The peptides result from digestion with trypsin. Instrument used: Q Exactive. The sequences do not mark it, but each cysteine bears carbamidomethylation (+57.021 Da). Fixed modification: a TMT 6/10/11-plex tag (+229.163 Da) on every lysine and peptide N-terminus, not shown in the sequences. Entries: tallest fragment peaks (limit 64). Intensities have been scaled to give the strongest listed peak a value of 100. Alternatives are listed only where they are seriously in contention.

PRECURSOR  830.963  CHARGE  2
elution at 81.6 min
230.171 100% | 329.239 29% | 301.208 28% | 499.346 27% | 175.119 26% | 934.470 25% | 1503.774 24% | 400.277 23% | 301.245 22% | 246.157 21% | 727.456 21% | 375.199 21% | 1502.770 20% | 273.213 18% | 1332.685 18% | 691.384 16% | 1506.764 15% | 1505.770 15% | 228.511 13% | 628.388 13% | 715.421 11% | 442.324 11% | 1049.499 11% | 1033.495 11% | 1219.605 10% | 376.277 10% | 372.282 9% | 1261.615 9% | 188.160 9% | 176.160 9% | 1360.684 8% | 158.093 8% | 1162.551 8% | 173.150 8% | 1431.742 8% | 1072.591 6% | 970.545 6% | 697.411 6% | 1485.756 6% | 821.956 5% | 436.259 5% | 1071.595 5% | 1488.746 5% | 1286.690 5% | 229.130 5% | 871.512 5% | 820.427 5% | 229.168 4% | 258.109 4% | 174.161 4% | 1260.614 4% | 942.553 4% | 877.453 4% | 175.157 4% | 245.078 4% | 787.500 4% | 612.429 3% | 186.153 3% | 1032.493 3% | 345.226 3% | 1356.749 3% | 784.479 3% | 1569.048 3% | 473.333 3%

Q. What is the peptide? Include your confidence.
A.
#1 VLGIDGGEGKEE (0.99)

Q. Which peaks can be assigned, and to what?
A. 230.171 tag ion; 301.245 a1; 329.239 b1; 442.324 b2; 499.346 b3; 612.429 b4; 691.384 y4; 727.456 b5; 784.479 b6; 820.427 y5; 821.956 precursor-H2O²⁺; 877.453 y6; 934.470 y7; 942.553 a8; 970.545 b8; 1049.499 y8; 1219.605 y10; 1332.685 y11

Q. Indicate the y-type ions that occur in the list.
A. y4, y5, y6, y7, y8, y10 and y11.

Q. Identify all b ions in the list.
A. b1, b2, b3, b4, b5, b6 and b8.

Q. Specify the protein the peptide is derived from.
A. Alcohol dehydrogenase 1 (ADH1, P00330), residues 198 to 209.

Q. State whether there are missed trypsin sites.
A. Cleavage was missed after K10, for a total of 1.